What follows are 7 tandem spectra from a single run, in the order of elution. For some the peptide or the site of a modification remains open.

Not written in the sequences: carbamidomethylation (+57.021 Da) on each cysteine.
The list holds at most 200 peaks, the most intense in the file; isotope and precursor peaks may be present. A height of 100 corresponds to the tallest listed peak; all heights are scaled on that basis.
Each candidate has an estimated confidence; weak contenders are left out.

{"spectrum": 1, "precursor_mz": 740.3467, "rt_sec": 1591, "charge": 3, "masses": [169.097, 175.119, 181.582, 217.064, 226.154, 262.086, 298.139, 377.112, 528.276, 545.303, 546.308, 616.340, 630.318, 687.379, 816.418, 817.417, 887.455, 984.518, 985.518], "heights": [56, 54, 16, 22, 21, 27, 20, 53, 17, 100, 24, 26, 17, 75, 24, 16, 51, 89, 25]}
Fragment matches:
m/z 175.119: y1
m/z 545.303: y5
m/z 616.340: y6
m/z 687.379: y7
m/z 816.418: y8
m/z 887.455: y9
m/z 984.518: y10
m/z 262.086: b2
m/z 377.112: b3
m/z 528.276: y5-NH3
m/z 169.097: PA internal
m/z 226.154: PK internal
m/z 298.139: PAE internal
m/z 546.308: y5 13C
m/z 817.417: y8 13C
m/z 985.518: y10 13C
Sequence: M[Oxidation]NDAGTPKDTSTPAEAAPTTAR, high, 90%
Mass error: +0.5 ppm

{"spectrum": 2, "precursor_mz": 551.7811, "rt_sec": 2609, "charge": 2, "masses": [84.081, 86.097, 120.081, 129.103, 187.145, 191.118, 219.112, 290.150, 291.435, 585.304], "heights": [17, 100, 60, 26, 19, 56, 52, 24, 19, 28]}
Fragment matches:
m/z 585.304: y5
m/z 219.112: b2
m/z 290.150: b3
m/z 191.118: a2
m/z 120.081: immonium F
Sequence: AFAVEPEPSR, high, 90%
Mass error: +2.0 ppm

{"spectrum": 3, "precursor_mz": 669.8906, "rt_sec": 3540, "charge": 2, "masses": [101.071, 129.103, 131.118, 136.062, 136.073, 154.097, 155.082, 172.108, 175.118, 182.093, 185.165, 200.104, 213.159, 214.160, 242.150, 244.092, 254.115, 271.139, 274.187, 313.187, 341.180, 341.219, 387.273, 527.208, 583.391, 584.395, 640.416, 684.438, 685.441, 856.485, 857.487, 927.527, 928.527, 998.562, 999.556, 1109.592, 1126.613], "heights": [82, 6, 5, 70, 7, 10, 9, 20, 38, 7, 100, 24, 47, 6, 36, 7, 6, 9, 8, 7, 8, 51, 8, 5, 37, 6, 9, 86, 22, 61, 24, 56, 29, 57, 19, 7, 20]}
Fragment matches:
m/z 175.118: y1
m/z 274.187: y2
m/z 387.273: y3
m/z 583.391: y5
m/z 684.438: y6
m/z 856.485: y8
m/z 927.527: y9
m/z 998.562: y10
m/z 1126.613: y11
m/z 213.159: b2
m/z 341.219: b3
m/z 1109.592: y11-NH3
m/z 185.165: a2
m/z 172.108: QA-CO internal
m/z 200.104: QA internal
m/z 242.150: IQ internal
m/z 244.092: AGD internal
m/z 271.139: QAA internal
m/z 313.187: IQA internal
m/z 101.071: immonium Q
m/z 214.160: b2 13C
m/z 584.395: y5 13C
m/z 685.441: y6 13C
m/z 857.487: y8 13C
m/z 928.527: y9 13C
Sequence: VIQAAGDTPVLVR, very high, 99%
Mass error: -0.0 ppm

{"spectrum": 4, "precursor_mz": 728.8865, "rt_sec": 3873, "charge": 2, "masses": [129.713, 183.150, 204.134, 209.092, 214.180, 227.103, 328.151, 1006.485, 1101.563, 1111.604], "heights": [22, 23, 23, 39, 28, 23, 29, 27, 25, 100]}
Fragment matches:
m/z 204.134: y2
m/z 1111.604: y10
m/z 227.103: b2-H2O
m/z 328.151: b3-H2O
Sequence: [Acetyl]-TTTPIDLTRPDGK, low, 60%

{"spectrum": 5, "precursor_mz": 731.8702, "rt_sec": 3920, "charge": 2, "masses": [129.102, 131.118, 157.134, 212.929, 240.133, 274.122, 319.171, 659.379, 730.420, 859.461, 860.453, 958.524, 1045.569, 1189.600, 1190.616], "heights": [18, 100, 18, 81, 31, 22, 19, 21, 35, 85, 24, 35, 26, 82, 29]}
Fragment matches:
m/z 319.171: y3
m/z 659.379: y6
m/z 859.461: y8
m/z 958.524: y9
m/z 1045.569: y10
m/z 1189.600: y12
m/z 274.122: b2
Sequence: LCGSSVEAVIQGSR, high, 90%
Mass error: +0.9 ppm

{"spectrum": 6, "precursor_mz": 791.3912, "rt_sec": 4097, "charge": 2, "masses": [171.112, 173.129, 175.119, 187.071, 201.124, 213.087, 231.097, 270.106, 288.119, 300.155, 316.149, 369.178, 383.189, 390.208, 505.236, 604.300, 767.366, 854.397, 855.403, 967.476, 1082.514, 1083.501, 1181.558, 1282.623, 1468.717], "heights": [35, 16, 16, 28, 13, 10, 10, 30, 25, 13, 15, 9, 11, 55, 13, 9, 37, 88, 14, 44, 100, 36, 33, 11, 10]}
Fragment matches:
m/z 175.119: y1
m/z 390.208: y3
m/z 505.236: y4
m/z 604.300: y5
m/z 767.366: y6
m/z 854.397: y7
m/z 967.476: y8
m/z 1082.514: y9
m/z 1282.623: y11
m/z 171.112: b2
m/z 300.155: b3
m/z 383.189: b4-H2O
m/z 173.129: TV-CO internal
m/z 187.071: GE internal
m/z 201.124: TV internal
m/z 213.087: ET-H2O internal
m/z 231.097: ET internal
m/z 270.106: GET-H2O internal
m/z 288.119: GET internal
m/z 316.149: TVD internal
m/z 855.403: y7 13C
Sequence: IGETVDISYVDQSR, very high, 99%
Mass error: -0.2 ppm

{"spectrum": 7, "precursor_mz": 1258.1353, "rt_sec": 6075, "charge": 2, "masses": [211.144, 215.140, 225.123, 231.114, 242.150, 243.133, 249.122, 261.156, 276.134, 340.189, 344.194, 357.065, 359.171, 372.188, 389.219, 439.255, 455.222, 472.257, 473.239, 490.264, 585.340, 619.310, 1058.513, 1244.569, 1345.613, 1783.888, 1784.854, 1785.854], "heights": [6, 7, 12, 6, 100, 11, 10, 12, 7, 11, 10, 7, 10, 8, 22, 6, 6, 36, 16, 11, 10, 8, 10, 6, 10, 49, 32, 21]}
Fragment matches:
m/z 261.156: y2
m/z 1058.513: y8
m/z 1244.569: y10
m/z 1345.613: y11
m/z 1783.888: y15
m/z 242.150: b2
m/z 389.219: b3
m/z 490.264: b4
m/z 225.123: b2-NH3
m/z 372.188: b3-NH3
m/z 472.257: b4-H2O
m/z 473.239: b4-NH3
m/z 585.340: b5-H2O
m/z 211.144: PL internal
m/z 215.140: TI internal
m/z 231.114: FT-H2O internal
m/z 243.133: IE internal
m/z 249.122: FT internal
m/z 276.134: QF internal
m/z 340.189: IEP internal
m/z 439.255: PLEV internal
Sequence: IQFTIEPLEVTADKTYEFENK, high, 90%
Mass error: +1.2 ppm

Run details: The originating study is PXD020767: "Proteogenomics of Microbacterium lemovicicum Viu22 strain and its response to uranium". The sample comes from Microbacterium sp. LEw-1055. Experimental condition: strain: Viu22. Digestion enzyme: trypsin. The mass spectrometer used for acquisition was Q Exactive HF.